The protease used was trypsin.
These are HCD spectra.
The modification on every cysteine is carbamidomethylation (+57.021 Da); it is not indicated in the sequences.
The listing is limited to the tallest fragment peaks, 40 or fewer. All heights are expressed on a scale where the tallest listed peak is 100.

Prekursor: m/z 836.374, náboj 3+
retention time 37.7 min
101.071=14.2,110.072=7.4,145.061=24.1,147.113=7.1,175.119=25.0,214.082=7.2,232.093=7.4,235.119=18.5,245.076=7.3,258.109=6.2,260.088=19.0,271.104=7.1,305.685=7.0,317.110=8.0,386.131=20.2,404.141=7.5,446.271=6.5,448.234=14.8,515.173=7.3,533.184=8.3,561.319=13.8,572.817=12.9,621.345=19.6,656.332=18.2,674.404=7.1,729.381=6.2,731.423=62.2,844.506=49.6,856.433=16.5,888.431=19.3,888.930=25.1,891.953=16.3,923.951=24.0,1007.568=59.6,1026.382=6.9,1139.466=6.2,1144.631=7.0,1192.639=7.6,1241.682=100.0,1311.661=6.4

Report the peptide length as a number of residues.
Residues: 23.

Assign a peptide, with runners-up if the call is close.
SGSGDEQAGM[+15.9949]NSEPHYLGILCIR, high, 90%

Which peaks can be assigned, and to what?
101.071: imm. Q, 110.072: imm. H, 145.061: b2+, 175.119: y1+, 214.082: b3-H2O+, 232.093: b3+, 235.119: int. PH, 245.076: int. DE, 258.109: int. EQ, 260.088: int. SGD, 271.104: b4-H2O+, 317.110: int. GSGD, 386.131: b5-H2O+, 404.141: b5+, 448.234: y3+, 515.173: b6-H2O+, 533.184: b6+, 561.319: y4+, 572.817: y9++, 621.345: y10++, 674.404: y5+, 729.381: y12++, 731.423: y6+, 844.506: y7+, 856.433: y15-CH4SO++, 888.431: y15++, 888.930: y15++ M+1, 891.953: y16-CH4SO++, 923.951: y16++, 1007.568: y8+, 1144.631: y9+, 1241.682: y10+

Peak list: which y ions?
y1, y3, y4, y5, y6, y7, y8, y9, y10, y12, y15 and y16.

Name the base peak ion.
m/z 1241.682 represents y10+, namely the last 10 residues (PHYLGILCIR), charge 1+.

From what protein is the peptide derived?
LHFPL tetraspan subfamily member 2 protein (Lhfpl2, Q8BGA2), residues 42 to 64.